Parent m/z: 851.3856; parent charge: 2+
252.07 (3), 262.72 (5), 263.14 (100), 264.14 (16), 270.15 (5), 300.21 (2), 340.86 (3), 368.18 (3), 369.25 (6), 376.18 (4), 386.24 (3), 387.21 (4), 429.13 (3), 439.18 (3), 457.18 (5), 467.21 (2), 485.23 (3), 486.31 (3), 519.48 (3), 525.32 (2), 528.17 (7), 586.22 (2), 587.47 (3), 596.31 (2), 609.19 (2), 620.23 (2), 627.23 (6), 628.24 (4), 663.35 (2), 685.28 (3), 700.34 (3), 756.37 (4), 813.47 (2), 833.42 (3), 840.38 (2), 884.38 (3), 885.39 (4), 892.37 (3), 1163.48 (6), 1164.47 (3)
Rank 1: AAEGGAAVEEYDYLPF
P(correct): 99%
Molecular formula: C78H108N16O27
Bond coverage: 9 of 15
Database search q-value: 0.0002
Peptide ends: one end was not made by the enzyme
Marked peaks: 263.14 (y2+), 528.17 (b7+), 627.23 (b8+), 1163.48 (b12+), 457.18 (b6+), 756.37 (b9+), 885.39 (b10+), 376.18 (y3+), 1164.47 (b12+ isotope), 368.18 (b5-H2O+), 439.18 (b6-H2O+), 429.13 (a6+), 386.24 (b5+), 609.19 (b8-H2O+)

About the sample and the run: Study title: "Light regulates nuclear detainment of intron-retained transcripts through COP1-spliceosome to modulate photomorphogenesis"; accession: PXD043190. The sample was prepared from Arabidopsis thaliana. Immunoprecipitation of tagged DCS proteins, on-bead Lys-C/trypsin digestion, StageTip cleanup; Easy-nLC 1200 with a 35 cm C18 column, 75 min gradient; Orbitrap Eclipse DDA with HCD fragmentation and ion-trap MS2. Proteins were digested with trypsin. Fragmentation used: HCD. Low-resolution MS/MS; allow 0.5 m/z on fragment masses.